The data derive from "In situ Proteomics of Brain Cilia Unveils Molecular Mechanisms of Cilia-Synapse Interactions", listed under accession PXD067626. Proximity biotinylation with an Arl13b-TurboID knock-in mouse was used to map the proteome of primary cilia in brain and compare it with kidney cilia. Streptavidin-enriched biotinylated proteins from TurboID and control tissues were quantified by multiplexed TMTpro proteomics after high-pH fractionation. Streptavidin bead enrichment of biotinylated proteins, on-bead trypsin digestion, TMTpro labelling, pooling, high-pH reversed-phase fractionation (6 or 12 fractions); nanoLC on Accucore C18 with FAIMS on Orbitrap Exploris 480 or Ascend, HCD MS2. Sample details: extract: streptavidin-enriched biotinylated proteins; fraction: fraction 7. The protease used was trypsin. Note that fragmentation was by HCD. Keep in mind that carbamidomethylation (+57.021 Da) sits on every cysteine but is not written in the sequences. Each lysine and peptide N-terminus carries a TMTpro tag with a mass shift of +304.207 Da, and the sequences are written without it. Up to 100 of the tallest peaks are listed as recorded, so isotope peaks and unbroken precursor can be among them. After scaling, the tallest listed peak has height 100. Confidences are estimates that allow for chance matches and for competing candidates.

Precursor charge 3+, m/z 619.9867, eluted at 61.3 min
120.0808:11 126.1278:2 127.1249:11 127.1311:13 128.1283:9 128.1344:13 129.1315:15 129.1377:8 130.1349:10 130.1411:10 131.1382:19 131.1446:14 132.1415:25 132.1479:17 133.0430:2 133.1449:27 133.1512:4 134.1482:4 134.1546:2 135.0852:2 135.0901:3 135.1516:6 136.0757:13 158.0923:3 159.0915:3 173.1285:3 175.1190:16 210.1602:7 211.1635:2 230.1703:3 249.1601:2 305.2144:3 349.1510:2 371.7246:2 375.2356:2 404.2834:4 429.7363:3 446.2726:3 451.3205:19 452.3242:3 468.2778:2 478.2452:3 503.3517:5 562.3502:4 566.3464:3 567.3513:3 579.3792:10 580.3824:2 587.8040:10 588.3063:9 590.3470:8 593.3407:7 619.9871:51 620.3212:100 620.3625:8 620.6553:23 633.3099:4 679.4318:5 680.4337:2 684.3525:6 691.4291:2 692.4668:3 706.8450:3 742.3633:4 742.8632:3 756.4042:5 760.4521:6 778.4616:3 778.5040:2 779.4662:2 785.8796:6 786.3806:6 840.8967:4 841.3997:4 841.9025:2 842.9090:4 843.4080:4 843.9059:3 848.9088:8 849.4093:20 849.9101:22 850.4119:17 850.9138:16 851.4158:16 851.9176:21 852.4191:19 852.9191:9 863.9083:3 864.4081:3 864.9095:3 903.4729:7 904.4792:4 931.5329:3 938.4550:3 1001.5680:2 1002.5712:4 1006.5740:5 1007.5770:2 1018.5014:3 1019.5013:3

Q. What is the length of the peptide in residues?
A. 12 residues long.

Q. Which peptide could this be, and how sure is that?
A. YTDRDFYFASIR (99%)

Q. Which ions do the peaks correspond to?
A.
  120.0808 F immonium
  126.1278 tag reporter
  127.1249 tag reporter
  127.1311 tag reporter
  128.1283 tag reporter
  128.1344 tag reporter
  129.1315 tag reporter
  129.1377 tag reporter
  130.1349 tag reporter
  130.1411 tag reporter
  131.1382 tag reporter
  131.1446 tag reporter
  132.1415 tag reporter
  132.1479 tag reporter
  133.1449 tag reporter
  133.1512 tag reporter
  134.1482 tag reporter
  134.1546 tag reporter
  135.1516 tag reporter
  136.0757 Y immonium
  158.0923 y1-NH3
  175.1190 y1
  305.2144 whole tag
  375.2356 y3
  446.2726 y4
  468.2778 b1
  478.2452 b5++
  587.8040 y9++
  588.3063 y9++ isotope
  593.3407 y5
  619.9871 precursor+++
  620.3212 precursor+++ isotope
  620.6553 precursor+++ 2nd isotope
  633.3099 b7++
  684.3525 b3
  706.8450 b8++
  742.3633 b9++
  742.8632 b9++ isotope
  756.4042 y6
  785.8796 b10++
  786.3806 b10++ isotope
  903.4729 y7
  904.4792 y7 isotope
  938.4550 b5-NH3
  1018.5014 y8
  1019.5013 y8 isotope

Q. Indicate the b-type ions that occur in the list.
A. b1, b3, b5, b7, b8, b9 and b10.